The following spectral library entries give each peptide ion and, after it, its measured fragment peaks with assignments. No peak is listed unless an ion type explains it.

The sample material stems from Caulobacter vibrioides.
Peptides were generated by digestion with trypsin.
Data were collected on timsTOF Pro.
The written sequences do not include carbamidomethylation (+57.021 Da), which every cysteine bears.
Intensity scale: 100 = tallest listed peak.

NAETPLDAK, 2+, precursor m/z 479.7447
298.103 8 <b3-NH3>
315.129 17 <b3>
326.169 10 <internal PLD>
333.172 6 <y3>
543.313 65 <y5>
626.346 7 <y6-H2O>
644.361 100 <y6>
755.395 25 <y7-H2O>
773.397 62 <y7>
844.430 19 <y8>
Probability: 99%